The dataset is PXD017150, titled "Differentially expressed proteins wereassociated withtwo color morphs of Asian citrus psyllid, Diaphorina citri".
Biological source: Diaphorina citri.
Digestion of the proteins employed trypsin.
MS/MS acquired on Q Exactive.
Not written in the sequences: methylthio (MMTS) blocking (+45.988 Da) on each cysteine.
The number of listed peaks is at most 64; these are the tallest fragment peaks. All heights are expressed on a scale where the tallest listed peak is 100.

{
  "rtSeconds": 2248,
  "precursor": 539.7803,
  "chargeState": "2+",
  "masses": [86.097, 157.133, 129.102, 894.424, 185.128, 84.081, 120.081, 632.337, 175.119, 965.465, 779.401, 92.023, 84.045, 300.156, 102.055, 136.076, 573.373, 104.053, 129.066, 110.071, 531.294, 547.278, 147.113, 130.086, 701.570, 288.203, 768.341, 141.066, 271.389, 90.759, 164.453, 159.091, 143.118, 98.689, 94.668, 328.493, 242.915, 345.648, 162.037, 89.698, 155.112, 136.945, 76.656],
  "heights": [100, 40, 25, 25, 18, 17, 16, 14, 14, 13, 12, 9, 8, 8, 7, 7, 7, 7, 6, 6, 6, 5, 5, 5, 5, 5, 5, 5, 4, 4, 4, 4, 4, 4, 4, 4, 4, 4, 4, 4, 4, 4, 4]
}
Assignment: LADFTENLR 99%
Elemental formula: C47H75N13O16; Calculated monoisotopic mass: 1077.5455 Da; Explained intensity: 62%; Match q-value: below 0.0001; Source protein: LOW QUALITY PROTEIN: microtubule-actin cross-linking factor 1, isoforms 1/2/3/5 (LOC103512109, A0A3Q0J321); Position in protein: 5727-5735; Residues the ladder does not order: E6-N7
Assigned peaks:
84.045,imm(E-H2O)
86.097,imm(L/I)
102.055,imm(E)
120.081,imm(F)
157.133,a2
175.119,y1
185.128,b2
288.203,y2
300.156,b3
531.294,y4
632.337,y5
779.401,y6
894.424,y7
965.465,y8